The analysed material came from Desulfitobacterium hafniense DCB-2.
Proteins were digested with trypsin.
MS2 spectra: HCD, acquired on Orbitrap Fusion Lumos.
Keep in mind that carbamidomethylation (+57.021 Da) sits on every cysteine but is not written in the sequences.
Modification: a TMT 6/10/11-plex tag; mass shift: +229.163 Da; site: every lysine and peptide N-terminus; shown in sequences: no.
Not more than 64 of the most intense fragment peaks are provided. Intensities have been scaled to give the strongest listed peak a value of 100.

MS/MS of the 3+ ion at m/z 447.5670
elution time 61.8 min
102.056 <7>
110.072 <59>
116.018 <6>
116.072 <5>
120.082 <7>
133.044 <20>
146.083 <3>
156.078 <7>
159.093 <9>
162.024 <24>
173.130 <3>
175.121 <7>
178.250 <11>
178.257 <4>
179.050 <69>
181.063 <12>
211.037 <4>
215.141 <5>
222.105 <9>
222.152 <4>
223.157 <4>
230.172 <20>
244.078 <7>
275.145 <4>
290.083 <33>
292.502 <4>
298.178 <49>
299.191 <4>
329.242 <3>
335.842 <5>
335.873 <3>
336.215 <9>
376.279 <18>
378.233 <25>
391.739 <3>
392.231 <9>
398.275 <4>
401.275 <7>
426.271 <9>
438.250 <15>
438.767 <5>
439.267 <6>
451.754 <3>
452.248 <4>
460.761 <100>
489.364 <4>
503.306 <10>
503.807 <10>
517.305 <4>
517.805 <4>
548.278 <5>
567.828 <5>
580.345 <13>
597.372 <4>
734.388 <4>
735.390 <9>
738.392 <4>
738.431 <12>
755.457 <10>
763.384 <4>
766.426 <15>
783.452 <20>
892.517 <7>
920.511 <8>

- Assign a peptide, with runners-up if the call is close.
  GRPGWHIEC
Estimated probability: 99%
Alternative assignments: nothing close

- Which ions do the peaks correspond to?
  b6²⁺: 460.76
y1: 179.05
immonium H: 110.07
y2-H2O: 290.08
b5: 783.45
cleaved tag: 230.17
immonium C(cam): 133.04
b5-NH3: 766.43
b4-NH3: 580.35
a5: 755.46
b2-NH3: 426.27
immonium W: 159.09
b5²⁺: 392.23
b6: 920.51
a6: 892.52
immonium E: 102.06
b6-NH3²⁺: 452.25
b7²⁺ M+1: 517.81
b4²⁺: 299.19
b4: 597.37
b2²⁺: 222.15
b7²⁺: 517.31
b6-H2O²⁺: 451.75